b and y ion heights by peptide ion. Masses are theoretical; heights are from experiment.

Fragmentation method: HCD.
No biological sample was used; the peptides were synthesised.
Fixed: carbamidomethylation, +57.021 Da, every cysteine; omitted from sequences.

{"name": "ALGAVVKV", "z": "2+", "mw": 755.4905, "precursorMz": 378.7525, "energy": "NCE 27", "mz_values": [118.086,185.128,242.150,246.181,258.181,313.187,343.234,345.250,412.255,444.318,515.355,572.377,685.461], "intensity_values": [7,38,12,62,1,3,9,25,3,10,10,100,7], "assignment": ["y1","b2","b3","y2","y5^2","b4","y7^2","y3","b5","y4","y5","y6","y7"]}

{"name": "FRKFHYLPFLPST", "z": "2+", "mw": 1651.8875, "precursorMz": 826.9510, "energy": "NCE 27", "mz_values": [207.098,304.150,417.234,432.272,496.777,545.303,579.340,618.837,675.366,716.399,723.906,767.422,774.440,879.462,992.547,1074.562,1089.599,1236.668,1349.752], "intensity_values": [6,100,12,1,11,5,3,35,86,5,9,7,4,7,39,1,2,9,54], "assignment": ["y2","y3","y4","b3","b7^2","b8^2","b4","b9^2","y11^2","b5","b11^2","b12^2","y7","b6","b7","y9","b8","b9","b10"]}

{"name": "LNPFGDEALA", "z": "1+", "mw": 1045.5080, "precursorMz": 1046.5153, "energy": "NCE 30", "mz_values": [228.134,325.187,472.255,529.277,644.304,722.336,773.346,819.388,844.384,957.468], "intensity_values": [47,15,6,4,5,4,15,100,49,11], "assignment": ["b2","b3","b4","b5","b6","y7","b7","y8","b8","b9"]}

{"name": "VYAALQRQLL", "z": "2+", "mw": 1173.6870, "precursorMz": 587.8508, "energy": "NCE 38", "mz_values": [132.102,245.186,263.139,334.176,405.213,529.346,657.404,770.488,802.457,841.525,912.562,930.516,1075.626], "intensity_values": [4,2,51,23,3,13,30,33,6,47,100,5,17], "assignment": ["y1","y2","b2","b3","b4","y4","y5","y6","b7","y7","y8","b8","y9"]}

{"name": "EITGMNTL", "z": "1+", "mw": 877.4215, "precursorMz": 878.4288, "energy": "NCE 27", "mz_values": [243.134,347.193,401.203,532.244,636.302,646.286], "intensity_values": [64,80,100,78,76,73], "assignment": ["b2","y3","b4","b5","y6","b6"]}

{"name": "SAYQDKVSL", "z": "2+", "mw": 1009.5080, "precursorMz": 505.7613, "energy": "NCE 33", "mz_values": [132.102,159.076,219.134,318.202,322.140,345.195,426.727,446.297,450.198,561.324,565.225,689.383,693.320,792.389,852.446,879.421,923.483], "intensity_values": [66,85,100,5,22,6,35,26,11,99,14,71,13,43,47,18,4], "assignment": ["y1","b2","y2","y3","b3","y6^2","y7^2","y4","b4","y5","b5","y6","b6","b7","y7","b8","y8"]}